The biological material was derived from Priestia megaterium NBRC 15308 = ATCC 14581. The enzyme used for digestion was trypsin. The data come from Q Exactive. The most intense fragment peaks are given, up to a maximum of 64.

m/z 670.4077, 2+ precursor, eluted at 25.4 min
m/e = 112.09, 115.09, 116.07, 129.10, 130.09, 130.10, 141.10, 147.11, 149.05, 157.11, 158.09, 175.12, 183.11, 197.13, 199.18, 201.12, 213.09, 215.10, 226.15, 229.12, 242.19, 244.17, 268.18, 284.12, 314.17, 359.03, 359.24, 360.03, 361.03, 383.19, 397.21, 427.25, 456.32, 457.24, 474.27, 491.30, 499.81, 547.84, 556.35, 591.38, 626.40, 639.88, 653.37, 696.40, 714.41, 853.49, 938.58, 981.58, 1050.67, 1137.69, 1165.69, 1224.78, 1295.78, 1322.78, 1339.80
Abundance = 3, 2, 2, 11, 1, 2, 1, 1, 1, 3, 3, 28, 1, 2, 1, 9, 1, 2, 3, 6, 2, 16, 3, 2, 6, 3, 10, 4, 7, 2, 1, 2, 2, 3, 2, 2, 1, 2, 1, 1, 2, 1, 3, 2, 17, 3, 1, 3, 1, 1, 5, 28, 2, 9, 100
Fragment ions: [(175.12, "y1 +R"), (714.41, "y6"), (499.81, "y8^2+ +KR"), (556.35, "y9^2+ +I"), (1224.78, "y10 +I"), (229.12, "b2 +DI"), (626.40, "b5 +IKR"), (1165.69, "b10"), (157.11, "y1-18"), (158.09, "y1-17"), (696.40, "y6-18"), (853.49, "y7-17"), (427.25, "y7-17^2+"), (981.58, "y8-17"), (491.30, "y8-17^2+"), (547.84, "y9-17^2+"), (201.12, "a2"), (1339.80, "p"), (112.09, "immonium R-17")]
Peptide call: DIIKRPVITER, 99%
Monoisotopic mass: 1338.7983 Da | Explained intensity: 66% | Backbone bonds with an ion: 5 of 10 | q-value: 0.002 | Taxon: Priestia megaterium | Neutral mass: 1338.801 Da | Order taken from the database: K4-R5, P6-E10